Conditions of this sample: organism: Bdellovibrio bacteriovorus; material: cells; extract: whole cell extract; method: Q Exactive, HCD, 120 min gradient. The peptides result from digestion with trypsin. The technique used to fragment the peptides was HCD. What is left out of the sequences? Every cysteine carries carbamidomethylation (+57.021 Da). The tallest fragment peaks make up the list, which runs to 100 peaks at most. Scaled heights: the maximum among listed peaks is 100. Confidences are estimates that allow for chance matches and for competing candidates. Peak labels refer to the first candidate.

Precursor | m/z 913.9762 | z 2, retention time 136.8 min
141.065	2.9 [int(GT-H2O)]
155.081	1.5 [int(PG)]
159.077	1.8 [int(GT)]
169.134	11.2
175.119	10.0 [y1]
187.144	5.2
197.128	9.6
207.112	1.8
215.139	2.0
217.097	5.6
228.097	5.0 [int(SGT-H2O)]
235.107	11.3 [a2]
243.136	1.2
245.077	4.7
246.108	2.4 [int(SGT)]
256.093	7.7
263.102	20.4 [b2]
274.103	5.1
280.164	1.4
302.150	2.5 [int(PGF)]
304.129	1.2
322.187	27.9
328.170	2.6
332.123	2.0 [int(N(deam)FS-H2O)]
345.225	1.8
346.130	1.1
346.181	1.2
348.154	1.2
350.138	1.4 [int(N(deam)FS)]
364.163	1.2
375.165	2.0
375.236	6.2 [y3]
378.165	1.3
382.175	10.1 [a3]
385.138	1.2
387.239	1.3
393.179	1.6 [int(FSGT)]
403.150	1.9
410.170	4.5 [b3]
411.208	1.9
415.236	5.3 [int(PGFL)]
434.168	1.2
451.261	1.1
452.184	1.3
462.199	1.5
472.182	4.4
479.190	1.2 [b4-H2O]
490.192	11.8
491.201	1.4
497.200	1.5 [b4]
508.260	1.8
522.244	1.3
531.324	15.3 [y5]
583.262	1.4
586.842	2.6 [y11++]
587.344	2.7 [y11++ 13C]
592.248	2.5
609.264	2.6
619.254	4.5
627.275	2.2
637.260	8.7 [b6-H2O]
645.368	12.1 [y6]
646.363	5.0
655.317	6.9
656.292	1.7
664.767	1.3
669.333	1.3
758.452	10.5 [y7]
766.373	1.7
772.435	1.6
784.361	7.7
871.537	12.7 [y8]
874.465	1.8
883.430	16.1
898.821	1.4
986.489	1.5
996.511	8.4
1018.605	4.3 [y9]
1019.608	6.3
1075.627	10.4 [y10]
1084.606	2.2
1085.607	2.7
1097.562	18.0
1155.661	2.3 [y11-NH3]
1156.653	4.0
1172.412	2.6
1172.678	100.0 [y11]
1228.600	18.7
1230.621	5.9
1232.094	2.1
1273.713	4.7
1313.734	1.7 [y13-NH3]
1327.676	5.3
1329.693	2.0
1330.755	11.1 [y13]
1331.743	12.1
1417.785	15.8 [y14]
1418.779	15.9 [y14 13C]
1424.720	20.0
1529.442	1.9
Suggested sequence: FN(deam)FSGTPGFLINGVSLR (98%)
Mods: deamidation on N2 | Chemical formula: C85H127N21O24 | Calculated mass: 1825.9363 Da | Explained intensity: 51% | Bonds covered: 12 of 16 | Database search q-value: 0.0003 | Neutral mass: 1825.938 Da | Residues the ladder does not order: F1-N2, G5-T6, G13-V14, S15-L16